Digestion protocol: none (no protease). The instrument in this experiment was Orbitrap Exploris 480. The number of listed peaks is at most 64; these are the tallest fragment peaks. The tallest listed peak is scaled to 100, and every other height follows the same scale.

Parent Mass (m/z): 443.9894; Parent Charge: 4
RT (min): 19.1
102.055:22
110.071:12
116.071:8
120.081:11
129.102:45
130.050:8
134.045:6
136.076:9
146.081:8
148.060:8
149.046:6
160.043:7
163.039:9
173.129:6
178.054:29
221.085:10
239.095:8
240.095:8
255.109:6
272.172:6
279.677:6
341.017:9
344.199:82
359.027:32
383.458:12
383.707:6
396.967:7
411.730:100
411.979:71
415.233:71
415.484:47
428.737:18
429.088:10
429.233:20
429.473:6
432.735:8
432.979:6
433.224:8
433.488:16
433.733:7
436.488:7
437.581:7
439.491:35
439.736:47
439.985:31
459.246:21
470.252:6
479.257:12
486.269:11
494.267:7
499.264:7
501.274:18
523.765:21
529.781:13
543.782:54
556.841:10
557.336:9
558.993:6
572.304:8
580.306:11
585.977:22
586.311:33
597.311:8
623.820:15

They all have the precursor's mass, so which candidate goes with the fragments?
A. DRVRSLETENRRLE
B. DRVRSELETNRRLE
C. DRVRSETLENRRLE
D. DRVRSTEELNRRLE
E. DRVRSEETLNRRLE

A, that is, DRVRSLETENRRLE. Count of matched b and y ions: 10 for A, 8 for B, 7 for C, 7 for D and 6 for E.

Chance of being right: 0.99
Fragment annotation: 102.055 Imm-E, 130.050 y1-H2O, 148.060 y1, 255.109 b2-NH3, 344.199 y5(2+), 415.233 y13(4+), 415.484 y13(4+)+i, 428.737 b7(2+), 439.491 p-H2O(4+), 439.736 p-NH3(4+), 439.985 p-NH3(4+)+i, 459.246 y7(2+), 470.252 b8-H2O(2+), 479.257 b8(2+), 486.269 int RSLE, 501.274 y12(3+), 523.765 y8(2+), 543.782 b9(2+), 580.306 y9(2+), 597.311 b5-NH3, 623.820 y10(2+)